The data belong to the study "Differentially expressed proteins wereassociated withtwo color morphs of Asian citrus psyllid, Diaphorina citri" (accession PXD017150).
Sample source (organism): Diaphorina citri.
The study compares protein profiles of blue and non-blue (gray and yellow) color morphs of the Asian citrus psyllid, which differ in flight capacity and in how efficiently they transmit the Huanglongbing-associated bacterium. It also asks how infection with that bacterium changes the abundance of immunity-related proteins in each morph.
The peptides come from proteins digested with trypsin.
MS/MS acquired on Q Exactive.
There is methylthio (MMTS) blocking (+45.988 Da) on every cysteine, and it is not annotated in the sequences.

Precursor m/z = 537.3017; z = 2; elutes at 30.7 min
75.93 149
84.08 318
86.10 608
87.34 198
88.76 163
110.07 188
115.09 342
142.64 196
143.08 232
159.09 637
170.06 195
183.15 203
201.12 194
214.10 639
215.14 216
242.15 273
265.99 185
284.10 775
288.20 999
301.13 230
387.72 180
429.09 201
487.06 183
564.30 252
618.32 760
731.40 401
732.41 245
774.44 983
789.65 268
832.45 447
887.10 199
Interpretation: AAVTLSAGDIR - high
Elemental formula: C45H80N14O16
Backbone bonds with an ion: 5 of 10
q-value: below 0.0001
From protein: Chorion class high-cysteine HCB protein 13-like (LOC103507681, A0A1S3CYF9)
Position in protein: 39-49
Protein's organism: Diaphorina citri
Observed mass: 1072.589 Da
Peak assignments:
  86.10 imm(L/I)
  115.09 a2
  143.08 b2
  242.15 b3
  288.20 y2
  618.32 y6
  731.40 y7
  832.45 y8